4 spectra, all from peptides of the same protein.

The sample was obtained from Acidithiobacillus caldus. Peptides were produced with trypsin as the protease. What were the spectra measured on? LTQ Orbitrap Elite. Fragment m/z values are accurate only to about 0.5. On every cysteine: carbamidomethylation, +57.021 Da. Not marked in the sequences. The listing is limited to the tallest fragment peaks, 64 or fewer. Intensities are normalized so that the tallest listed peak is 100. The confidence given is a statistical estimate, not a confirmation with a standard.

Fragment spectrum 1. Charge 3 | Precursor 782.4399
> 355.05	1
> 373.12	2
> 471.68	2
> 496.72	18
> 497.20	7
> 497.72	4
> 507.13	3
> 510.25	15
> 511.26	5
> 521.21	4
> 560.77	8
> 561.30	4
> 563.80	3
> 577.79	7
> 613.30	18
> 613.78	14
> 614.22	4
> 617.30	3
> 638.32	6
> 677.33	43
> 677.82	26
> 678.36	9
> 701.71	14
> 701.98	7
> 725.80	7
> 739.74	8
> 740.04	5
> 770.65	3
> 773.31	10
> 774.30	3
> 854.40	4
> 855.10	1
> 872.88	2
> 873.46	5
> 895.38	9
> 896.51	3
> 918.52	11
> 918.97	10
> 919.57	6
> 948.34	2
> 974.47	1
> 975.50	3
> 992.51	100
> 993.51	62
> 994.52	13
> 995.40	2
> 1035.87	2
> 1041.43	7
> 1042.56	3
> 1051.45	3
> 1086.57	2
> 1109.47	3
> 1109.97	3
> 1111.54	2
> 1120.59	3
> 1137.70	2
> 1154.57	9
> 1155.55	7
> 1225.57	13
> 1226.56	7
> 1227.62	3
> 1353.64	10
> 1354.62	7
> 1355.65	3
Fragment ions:
  373.12 b3
  471.68 b8^2
  496.72 y9^2
  510.25 y4
  511.26 y4 iso1
  521.21 b9^2
  560.77 y10^2
  577.79 b10^2
  613.30 b11^2
  638.32 y5
  677.33 b12^2
  725.80 b13^2
  854.40 b16^2
  895.38 y8
  896.51 y8 iso1
  918.52 b17^2
  975.50 y9-NH3
  992.51 y9
  993.51 y9 iso1
  1041.43 b9
  1051.45 y19^2
  1120.59 y10
  1154.57 b10
  1155.55 b10 iso1
  1225.57 b11
  1226.56 b11 iso1
  1353.64 b12
  1354.62 b12 iso1
Match: KDEVERGQVLAKPGSIKPHTR (firm, 99%)

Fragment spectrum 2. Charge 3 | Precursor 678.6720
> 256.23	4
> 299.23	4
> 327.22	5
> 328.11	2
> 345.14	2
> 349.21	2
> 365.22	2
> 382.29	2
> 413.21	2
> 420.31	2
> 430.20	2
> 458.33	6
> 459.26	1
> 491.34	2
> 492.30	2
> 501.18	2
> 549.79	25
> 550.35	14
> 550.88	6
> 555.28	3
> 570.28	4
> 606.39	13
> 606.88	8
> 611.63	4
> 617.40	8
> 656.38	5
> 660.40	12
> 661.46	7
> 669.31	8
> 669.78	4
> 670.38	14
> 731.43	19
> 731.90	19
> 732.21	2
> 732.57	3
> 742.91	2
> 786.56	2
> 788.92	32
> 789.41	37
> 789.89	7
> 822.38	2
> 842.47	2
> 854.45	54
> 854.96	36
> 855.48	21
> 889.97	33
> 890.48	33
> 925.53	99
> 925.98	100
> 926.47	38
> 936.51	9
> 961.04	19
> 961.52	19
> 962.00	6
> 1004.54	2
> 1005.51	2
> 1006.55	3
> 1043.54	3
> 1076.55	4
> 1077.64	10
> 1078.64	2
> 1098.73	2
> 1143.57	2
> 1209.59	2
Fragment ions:
  256.23 b3
  299.23 a4
  327.22 b4
  458.33 b5
  459.26 b5 iso1
  549.79 y9^2
  555.28 b6-H2O
  606.39 y10^2
  617.40 y16^3
  660.40 b7
  731.43 y12^2
  788.92 y13^2
  854.45 y7 or y14^2
  889.97 y15^2
  925.53 y16^2
  936.51 b9
  961.04 y17^2
  1098.73 y9
Match: LAAAMDSYIPM[Oxidation]PERPIDK (firm, 98%)

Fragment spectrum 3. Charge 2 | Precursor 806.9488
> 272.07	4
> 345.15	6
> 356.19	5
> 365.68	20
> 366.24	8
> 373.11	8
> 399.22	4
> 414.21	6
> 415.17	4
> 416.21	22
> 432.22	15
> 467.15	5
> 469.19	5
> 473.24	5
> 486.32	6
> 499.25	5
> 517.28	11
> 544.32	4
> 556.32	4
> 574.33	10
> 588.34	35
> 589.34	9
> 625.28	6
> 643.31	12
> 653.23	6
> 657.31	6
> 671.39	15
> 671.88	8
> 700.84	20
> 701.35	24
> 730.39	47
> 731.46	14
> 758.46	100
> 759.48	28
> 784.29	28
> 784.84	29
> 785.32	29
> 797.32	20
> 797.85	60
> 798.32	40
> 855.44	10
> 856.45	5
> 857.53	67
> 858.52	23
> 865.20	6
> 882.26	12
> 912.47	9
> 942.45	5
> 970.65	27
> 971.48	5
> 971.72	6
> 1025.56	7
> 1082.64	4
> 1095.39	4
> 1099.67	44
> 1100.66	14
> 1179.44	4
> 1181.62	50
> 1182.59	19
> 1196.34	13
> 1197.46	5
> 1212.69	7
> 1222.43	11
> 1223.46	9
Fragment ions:
  272.07 b3
  373.11 a4
  414.21 y4-H2O
  432.22 y4
  588.34 y5
  589.34 y5 iso1
  625.28 b6-H2O
  643.31 b6
  671.39 y12^2
  701.35 y6
  758.46 y7
  759.48 y7 iso1
  797.85 parent-H2O^2
  855.44 b8
  856.45 b8 iso1
  857.53 y8
  858.52 y8 iso1
  912.47 b9
  970.65 y9
  971.48 y9 iso1
  1025.56 b10
  1082.64 y10-NH3
  1099.67 y10
  1100.66 y10 iso1
  1181.62 b11
  1182.59 b11 iso1
  1212.69 y11
Match: VGDEIEIVGLRPTSK (firm, 99%)

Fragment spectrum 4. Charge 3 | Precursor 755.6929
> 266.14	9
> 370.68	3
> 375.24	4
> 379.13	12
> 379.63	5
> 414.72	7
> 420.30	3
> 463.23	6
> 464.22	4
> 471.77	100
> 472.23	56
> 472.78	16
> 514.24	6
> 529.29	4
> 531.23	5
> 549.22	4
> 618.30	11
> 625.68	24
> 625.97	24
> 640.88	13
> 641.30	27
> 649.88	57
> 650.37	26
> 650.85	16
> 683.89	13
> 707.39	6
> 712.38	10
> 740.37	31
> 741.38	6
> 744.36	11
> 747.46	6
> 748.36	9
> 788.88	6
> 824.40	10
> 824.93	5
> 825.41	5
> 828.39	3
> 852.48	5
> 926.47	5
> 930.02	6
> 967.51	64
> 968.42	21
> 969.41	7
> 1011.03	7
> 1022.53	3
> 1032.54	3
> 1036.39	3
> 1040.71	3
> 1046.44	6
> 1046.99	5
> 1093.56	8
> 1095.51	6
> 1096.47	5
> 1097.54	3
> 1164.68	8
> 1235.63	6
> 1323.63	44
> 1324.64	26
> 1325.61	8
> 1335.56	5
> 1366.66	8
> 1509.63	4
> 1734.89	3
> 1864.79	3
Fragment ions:
  266.14 y4^2
  379.13 y6^2
  414.72 y7^2
  471.77 y8^2
  472.23 y12^3
  514.24 y4-NH3
  529.29 y9^2
  531.23 y4
  618.30 b6
  625.68 y16^3
  640.88 y11-H2O^2
  649.88 y11^2
  707.39 y12^2
  740.37 y6-NH3
  741.38 y6-NH3 iso1
  788.88 y13^2
  824.40 y14^2 or a8
  828.39 y7
  852.48 b8
  967.51 b9
  968.42 b9 iso1
  1095.51 b10
  1096.47 b10 iso1
  1323.63 b12
  1324.64 b12 iso1
  1734.89 b16
Match: FGGEARAYDQIDNAPEERAR (firm, 99%)

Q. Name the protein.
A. Elongation factor Tu (tuf, A0A1E7YQP0).

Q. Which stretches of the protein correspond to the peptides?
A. FGGEARAYDQIDNAPEERAR (40-59), LAAAMDSYIPMPERPIDK (194-211), VGDEIEIVGLRPTSK (241-255), KDEVERGQVLAKPGSIKPHTR (286-306).

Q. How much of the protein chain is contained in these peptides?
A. The coverage comes to 74 of 396 residues, or 19%.